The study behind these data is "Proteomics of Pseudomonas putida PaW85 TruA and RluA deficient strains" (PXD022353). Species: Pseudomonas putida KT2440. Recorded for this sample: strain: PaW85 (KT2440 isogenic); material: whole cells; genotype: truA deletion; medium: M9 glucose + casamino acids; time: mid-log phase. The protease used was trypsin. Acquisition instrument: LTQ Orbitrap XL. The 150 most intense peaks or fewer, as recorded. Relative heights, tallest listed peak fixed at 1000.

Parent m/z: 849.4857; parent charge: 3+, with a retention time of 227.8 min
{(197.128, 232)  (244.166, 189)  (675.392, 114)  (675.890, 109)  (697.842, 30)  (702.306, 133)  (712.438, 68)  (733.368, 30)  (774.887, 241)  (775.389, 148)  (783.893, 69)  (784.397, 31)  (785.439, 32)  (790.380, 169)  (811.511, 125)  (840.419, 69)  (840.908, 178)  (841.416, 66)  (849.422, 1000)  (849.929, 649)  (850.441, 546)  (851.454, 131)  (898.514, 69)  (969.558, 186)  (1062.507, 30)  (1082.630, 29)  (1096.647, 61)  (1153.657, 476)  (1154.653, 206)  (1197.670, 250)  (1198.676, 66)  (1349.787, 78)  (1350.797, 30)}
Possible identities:
1) VKTDVLELAIDPVGGDIVQLNLPK [90%]
Modifications: none
Intensity explained: 40%
Backbone bonds with an ion: 10 of 23
Source protein: Membrane protein insertase YidC (yidC, P0A140)
Protein positions: 85-108
Organism: Pseudomonas putida
Ion assignments:
  1153.657 y(11)
  1197.670 b(11)
  197.128 int. PV
  1154.653 y(11) 13C
  244.166 y(2)
  969.558 b(9)
  811.511 y(7)
  675.392 y(13)²⁺
  675.890 y(13)²⁺ 13C
  1349.787 y(13)
  898.514 b(8)
  712.438 y(6)
  1198.676 b(11) 13C
  1096.647 y(10)
  785.439 b(7)
  1350.797 y(13) 13C
  1082.630 b(10)